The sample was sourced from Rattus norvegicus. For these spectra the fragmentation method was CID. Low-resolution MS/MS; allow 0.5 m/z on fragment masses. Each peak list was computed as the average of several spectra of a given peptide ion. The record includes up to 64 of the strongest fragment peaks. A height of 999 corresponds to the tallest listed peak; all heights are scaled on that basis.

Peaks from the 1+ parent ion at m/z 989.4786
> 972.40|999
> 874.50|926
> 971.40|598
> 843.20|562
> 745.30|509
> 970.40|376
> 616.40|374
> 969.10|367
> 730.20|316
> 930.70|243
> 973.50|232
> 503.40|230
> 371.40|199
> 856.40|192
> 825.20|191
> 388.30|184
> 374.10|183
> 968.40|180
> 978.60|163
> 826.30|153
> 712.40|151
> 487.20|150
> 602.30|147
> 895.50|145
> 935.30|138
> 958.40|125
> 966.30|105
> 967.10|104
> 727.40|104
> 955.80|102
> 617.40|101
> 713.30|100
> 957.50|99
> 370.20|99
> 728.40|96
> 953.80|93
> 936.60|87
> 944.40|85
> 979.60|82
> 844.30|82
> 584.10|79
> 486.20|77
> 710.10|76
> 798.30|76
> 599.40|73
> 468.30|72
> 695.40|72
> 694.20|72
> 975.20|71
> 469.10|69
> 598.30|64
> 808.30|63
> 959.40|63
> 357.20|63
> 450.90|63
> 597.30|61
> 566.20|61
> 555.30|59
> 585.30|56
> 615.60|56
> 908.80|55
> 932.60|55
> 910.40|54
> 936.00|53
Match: DEEIDQLK
Confidence in the match: 0.99
Lower-ranked matches: n/a
Mods: none | Formula: C41H68N10O18 | Intensity explained: 36% | Backbone bonds with an ion: 6 of 7 | Protein's organism: Rattus norvegicus
Labelled peaks:
370.20: y(3)-18
374.10: b(3)
388.30: y(3)
487.20: b(4)
602.30: b(5)
616.40: y(5)
617.40: y(5) isotope
727.40: y(6)-18
730.20: b(6)
745.30: y(6)
856.40: y(7)-18
874.50: y(7)
971.40: parent-18